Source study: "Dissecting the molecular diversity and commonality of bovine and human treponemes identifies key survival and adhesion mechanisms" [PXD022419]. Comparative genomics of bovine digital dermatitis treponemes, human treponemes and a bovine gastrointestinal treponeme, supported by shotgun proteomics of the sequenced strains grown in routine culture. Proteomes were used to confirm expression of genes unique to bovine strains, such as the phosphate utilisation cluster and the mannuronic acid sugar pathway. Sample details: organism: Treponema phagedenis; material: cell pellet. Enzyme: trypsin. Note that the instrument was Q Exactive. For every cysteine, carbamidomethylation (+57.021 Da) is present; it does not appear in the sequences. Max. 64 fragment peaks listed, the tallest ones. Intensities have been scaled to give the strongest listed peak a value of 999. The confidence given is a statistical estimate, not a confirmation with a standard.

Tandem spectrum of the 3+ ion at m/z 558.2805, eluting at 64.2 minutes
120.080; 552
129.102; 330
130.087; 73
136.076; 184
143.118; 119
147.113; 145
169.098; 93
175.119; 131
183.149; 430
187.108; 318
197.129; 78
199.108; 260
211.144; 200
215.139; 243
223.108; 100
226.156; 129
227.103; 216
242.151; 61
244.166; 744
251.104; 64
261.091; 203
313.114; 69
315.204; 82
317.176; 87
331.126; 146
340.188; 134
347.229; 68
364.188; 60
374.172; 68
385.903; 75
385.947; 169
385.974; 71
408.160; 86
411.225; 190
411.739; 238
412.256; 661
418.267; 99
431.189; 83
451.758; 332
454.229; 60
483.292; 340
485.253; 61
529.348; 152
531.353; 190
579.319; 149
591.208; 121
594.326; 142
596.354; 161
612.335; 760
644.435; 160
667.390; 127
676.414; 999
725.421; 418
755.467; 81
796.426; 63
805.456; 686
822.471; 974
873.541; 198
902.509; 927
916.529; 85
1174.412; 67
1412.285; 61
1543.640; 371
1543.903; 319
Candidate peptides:
1) DSQMEFLPIEAPAPK 0.99
Molecular formula: C75H117N17O24S | Monoisotopic mass: 1671.8178 Da | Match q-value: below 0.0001 | Protein match: Ferritin (ftnA, A0A0B7GY71) | Order not shown by the fragments: D1-Q3, M4-E5, F6-L7
Assignments: 822.47: y8, 612.34: y6, 244.17: y2, 412.26: y4, 120.08: F immonium, 183.15: LP-CO internal, 725.42: y7, 483.29: y5, 129.10: y1-H2O, 411.74: y8(2+), 261.09: ME internal, 211.14: LP internal, 411.23: PIEA internal, 331.13: b3, 147.11: y1, 594.33: y6-H2O, 340.19: PIE internal, 226.16: y2-H2O, 591.21: b5, 169.10: AP internal, 408.16: MEF internal, 315.20: y3, 130.09: y1-NH3, 313.11: b3-H2O, 242.15: y5(2+)
Looks chimeric with: DVPEFLQLR, 2+, precursor 558.81. Ions: 175.12: y1, 529.35: y4, 676.41: y5, 805.46: y6, 902.51: y7